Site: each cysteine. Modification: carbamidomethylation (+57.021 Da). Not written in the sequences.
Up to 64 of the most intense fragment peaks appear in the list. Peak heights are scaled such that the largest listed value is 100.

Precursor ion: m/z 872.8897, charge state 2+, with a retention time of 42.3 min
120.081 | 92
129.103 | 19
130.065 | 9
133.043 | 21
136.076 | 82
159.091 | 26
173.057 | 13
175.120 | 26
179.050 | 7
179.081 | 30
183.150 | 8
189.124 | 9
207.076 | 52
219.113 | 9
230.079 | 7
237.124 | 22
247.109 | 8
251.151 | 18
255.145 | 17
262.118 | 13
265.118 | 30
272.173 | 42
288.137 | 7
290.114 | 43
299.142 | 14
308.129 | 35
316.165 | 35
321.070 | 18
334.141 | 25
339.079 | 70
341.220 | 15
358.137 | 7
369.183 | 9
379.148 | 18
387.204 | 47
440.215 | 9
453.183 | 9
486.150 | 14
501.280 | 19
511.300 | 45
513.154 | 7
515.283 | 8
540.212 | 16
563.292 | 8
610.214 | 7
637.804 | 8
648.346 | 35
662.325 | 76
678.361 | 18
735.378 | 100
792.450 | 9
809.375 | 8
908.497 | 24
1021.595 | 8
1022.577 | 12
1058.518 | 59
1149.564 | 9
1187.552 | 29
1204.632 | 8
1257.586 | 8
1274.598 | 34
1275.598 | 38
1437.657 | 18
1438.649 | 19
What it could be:
1. (+43.01)-YTYSEWHSFTQPR (confidence 0.99)
Modified residues: carbamylation on the N-terminus | Monoisotopic mass: 1743.7641 Da | Error: +0.4 ppm | Order not shown by the fragments: W6-H7, T10-Q11
Interpreted peaks: 175.120 (y1), 272.173 (y2), 501.280 (y4), 648.346 (y5), 735.378 (y6), 1058.518 (y8), 1187.552 (y9), 1274.598 (y10), 637.804 (y10²⁺), 1437.657 (y11), 207.076 (b1), 308.129 (b2), 255.145 (y2-NH3), 1257.586 (y10-NH3), 290.114 (b2-H2O), 453.183 (b3-H2O), 540.212 (b4-H2O), 179.081 (a1), 237.124 (int(TY-CO)), 247.109 (int(TY-H2O)), 265.118 (int(TY)), 120.081 (Imm-F), 136.076 (Imm-Y), 159.091 (Imm-W), 1275.598 (y10 13C), 1438.649 (y11 13C)

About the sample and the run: Biological source: Homo sapiens. The proteins had been digested by trypsin. Dissociation method: HCD.